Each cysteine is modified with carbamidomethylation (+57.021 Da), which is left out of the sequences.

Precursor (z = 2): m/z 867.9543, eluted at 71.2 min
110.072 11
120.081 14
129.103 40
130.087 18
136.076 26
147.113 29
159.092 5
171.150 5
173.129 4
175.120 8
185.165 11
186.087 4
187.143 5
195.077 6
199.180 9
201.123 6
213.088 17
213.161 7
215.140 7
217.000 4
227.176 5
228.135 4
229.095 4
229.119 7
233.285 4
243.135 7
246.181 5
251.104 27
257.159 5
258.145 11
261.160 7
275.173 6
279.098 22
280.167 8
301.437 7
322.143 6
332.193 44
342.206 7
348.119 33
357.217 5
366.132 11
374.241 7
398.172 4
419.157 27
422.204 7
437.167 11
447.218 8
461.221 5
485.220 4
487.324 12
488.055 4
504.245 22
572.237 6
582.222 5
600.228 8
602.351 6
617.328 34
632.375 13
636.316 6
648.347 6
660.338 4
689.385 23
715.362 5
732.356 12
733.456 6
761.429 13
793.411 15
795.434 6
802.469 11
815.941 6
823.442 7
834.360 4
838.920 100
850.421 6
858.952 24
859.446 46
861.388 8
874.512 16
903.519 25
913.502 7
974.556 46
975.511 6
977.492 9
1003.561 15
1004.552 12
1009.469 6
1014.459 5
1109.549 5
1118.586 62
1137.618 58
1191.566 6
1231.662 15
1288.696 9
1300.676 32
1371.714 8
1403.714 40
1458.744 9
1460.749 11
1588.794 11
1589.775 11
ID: RYTLNILEDLGDGQK
Confidence: 99%
Molecular formula: C75H123N21O26
Error: -0.4 ppm
Matched intensity: 39%
Bonds covered: 10 of 14
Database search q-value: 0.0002
Protein match: Plastin-2 (lcp1, Q6P698)
Location: 499-513
Organism: Danio rerio
Stretches of unproven order: R1-N5
Peak labels:
b(9): 1118.586
prec-NH3²⁺: 859.446
y(3): 332.193
y(1)-H2O: 129.103
b(12): 1403.714
y(6): 617.328
y(1): 147.113
immonium Y: 136.076
prec-H2O²⁺: 858.952
y(5): 504.245
y(1)-NH3: 130.087
b(7): 874.512
b(8): 1003.561
b(10): 1231.662
b(6): 761.429
y(7): 732.356
b(14): 1588.794
b(13): 1460.749
y(2)-NH3: 258.145
b(11): 1288.696
y(4): 447.218
y(8): 861.388
y(8)-H2O²⁺: 422.204
y(2): 275.173
b(5): 648.347
y(2)-H2O: 257.159
Looks chimeric with: DYSAYYATISDLQVK (2+), giving y(2) 246.181, b(2) 279.098, b(3) 366.132, y(3) 374.241, b(4) 437.167, y(4) 487.324, b(5) 600.228, y(5) 602.351, y(6) 689.385, y(7) 802.469, y(8) 903.519, y(9) 974.556, y(10) 1137.618, y(11) 1300.676, y(12) 1371.714, y(13) 1458.744

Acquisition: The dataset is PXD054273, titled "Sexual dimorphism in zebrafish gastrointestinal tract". Sampled organism(s): Danio rerio. Protein digestion was performed with trypsin. Acquired on Q Exactive HF with HCD.